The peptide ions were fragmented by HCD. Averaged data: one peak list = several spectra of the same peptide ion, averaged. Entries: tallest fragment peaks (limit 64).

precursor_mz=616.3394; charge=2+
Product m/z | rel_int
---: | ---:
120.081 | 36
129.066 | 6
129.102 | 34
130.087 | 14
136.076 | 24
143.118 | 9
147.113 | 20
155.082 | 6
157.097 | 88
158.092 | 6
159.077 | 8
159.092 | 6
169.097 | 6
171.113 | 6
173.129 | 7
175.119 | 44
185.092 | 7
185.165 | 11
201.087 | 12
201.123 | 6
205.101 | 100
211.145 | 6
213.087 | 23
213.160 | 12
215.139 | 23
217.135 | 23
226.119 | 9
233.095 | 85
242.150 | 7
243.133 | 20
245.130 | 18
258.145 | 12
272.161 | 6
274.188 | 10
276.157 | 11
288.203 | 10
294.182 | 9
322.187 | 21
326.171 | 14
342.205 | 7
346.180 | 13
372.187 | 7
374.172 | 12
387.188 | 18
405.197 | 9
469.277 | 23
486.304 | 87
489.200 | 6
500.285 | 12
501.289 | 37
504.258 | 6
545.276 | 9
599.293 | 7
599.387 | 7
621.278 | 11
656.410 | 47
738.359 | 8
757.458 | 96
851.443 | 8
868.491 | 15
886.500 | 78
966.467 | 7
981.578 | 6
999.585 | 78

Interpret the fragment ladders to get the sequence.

Precursor neutral mass is 1230.664 Da (m/z 616.3394, charge state 2+).

We read the y series from the C-terminus, starting from water plus a proton (19.018):
y1 175.119: +156.101 = R
y2 288.203: +113.084 = L/I
y4 486.304: +198.101 = a gap (could be P + T, in either order)
y5 599.387: +113.083 = L/I
y6 656.410: +57.023 = G
y7 757.458: +101.048 = T
y8 886.500: +129.042 = E
y9 999.585: +113.085 = L/I
From the final y ion to the full peptide (MH+): 232.09 = a gap (could be M + T, in either order)

Reading from the N-terminal end, the b series starts at a proton (1.007):
b2 233.095: +232.088 = a gap (could be M + T, in either order)
b3 346.180: +113.085 = L/I

From these steps alone: <gap 232.088>LETGL<gap 198.101>LR. Each L may be isoleucine.

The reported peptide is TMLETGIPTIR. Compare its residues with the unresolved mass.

232.088 Da is TM, whose residues add up to 232.088.
198.101 Da is PT, whose residues add up to 198.100.
Its calculated mass is 1230.664 Da, and the precursor gives 1230.664.

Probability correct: 99%
Annotated peaks: int. GI-CO 143.118; y1-NH3 158.092; int. TG 159.077; int. GI 171.113; y1 175.119; a2 205.101; int. IP 211.145; int. TI 215.139; int. ML-CO 217.135; b2 233.095; int. LE 243.133; int. ML 245.130; int. TGI 272.161; y2 288.203; b3 346.180; int. MLE 374.172; y4-NH3 469.277; y4 486.304; y5 599.387; y6 656.410; y7 757.458; y8-H2O 868.491; y8 886.500; y9-H2O 981.578; y9 999.585